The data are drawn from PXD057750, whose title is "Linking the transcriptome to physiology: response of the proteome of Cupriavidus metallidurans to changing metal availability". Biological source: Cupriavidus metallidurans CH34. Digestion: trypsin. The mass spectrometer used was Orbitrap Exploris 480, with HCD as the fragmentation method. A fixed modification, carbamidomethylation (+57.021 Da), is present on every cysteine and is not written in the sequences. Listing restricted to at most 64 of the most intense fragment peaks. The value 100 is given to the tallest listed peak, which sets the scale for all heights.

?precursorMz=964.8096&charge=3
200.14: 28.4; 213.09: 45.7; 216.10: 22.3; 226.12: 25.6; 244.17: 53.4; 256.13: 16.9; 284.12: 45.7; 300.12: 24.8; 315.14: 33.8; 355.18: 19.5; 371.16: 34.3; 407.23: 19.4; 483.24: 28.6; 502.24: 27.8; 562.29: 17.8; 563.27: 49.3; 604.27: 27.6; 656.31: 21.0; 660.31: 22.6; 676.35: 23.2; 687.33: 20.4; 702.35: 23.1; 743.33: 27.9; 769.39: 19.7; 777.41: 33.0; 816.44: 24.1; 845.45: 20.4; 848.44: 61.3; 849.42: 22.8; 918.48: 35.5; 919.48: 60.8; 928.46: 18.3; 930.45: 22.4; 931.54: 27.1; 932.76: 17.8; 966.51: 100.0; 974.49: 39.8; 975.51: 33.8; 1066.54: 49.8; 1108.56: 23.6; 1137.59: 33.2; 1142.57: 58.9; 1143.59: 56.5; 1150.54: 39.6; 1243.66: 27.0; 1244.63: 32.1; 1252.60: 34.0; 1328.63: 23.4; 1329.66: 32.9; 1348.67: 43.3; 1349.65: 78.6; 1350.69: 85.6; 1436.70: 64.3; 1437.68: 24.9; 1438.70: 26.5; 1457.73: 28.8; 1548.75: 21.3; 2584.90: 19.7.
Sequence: AKLEFQGAEPAWQSPDAFAATIASEQ[Deamidated]K (prob. 95%)
Mods: deamidation on Q26 | Molecular formula: C130H194N32O43 | Monoisotopic mass: 2891.3978 Da | Source protein: Extra-cytoplasmatic solute receptor (bug, Q1LFC4) | Organism: Cupriavidus metallidurans | Stretches of unproven order: A1-K2, L3-A8, P10-A11, W12-Q13, A23-S24, E25-K27
Interpreted peaks: 1349.65 is y13, 1436.70 is y14, 848.44 is y8, 919.48 is y9, 1142.57 is b11, 1066.54 is y10, 563.27 is y5, 284.12 is PDA internal, 974.49 is b9, 371.16 is SPDA internal, 1252.60 is y12, 1137.59 is y11, 777.41 is y7, 1244.63 is b24++, 200.14 is b2, 1438.70 is b13-H2O, 300.12 is SPD internal, 676.35 is y6, 656.31 is b12-NH3++, 845.45 is b8